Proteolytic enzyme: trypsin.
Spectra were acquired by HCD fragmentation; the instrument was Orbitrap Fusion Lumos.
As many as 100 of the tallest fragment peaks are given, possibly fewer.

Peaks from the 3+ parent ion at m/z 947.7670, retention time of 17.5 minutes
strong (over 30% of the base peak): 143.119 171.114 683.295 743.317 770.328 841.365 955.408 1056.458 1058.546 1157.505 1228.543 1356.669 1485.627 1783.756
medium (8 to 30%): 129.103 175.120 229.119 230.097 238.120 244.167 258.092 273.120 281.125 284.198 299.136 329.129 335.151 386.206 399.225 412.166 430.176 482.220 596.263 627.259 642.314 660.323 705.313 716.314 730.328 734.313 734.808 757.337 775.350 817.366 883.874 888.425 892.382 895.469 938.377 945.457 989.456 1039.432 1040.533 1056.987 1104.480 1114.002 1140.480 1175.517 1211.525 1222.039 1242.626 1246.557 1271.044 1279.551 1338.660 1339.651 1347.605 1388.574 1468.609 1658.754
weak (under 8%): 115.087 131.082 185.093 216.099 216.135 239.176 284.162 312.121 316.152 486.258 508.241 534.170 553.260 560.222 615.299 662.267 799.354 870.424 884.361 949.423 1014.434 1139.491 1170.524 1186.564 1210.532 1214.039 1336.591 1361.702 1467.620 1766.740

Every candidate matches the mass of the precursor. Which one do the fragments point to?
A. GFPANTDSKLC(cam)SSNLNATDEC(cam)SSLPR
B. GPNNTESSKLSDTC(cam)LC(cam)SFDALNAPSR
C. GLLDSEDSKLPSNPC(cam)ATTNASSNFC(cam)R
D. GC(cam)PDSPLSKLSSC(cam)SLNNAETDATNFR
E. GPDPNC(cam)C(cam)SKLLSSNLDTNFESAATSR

Candidate C, GLLDSEDSKLPSNPC(cam)ATTNASSNFC(cam)R.

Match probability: 0.99
Ions assigned:
mz,ion
175.120,y1
335.151,y2
482.220,y3
596.263,y4
683.295,y5
770.328,y6
841.365,y7
955.408,y8
1056.458,y9
1157.505,y10
1228.543,y11
1388.574,y12
1485.627,y13
743.317,y13(2+)
1783.756,y16
892.382,y16(2+)
1114.002,y20(2+)
1222.039,y22(2+)
1279.551,y23(2+)
171.114,b2
284.198,b3
399.225,b4
486.258,b5
615.299,b6
730.328,b7
817.366,b8
945.457,b9
1058.546,b10
1242.626,b12
1356.669,b13
938.377,y8-NH3
1039.432,y9-NH3
1139.491,y10-H2O
1140.480,y10-NH3
1210.532,y11-H2O
1211.525,y11-NH3
1467.620,y13-H2O
1468.609,y13-NH3
734.313,y13-H2O(2+)
734.808,y13-NH3(2+)
1766.740,y16-NH3
883.874,y16-NH3(2+)
1271.044,y23-NH3(2+)
799.354,b8-H2O
1040.533,b10-H2O
1338.660,b13-H2O
1339.651,b13-NH3
143.119,a2
185.093,int(PS)
216.099,int(TN)
216.135,int(SK)
229.119,int(LD)
230.097,int(PC(cam)-CO)
258.092,int(PC(cam))
273.120,int(NAS)
281.125,int(PSN-H2O)
299.136,int(PSN)
316.152,int(LDS)
329.129,int(PC(cam)A)
430.176,int(PC(cam)AT)
627.259,int(PSNPC(cam)A)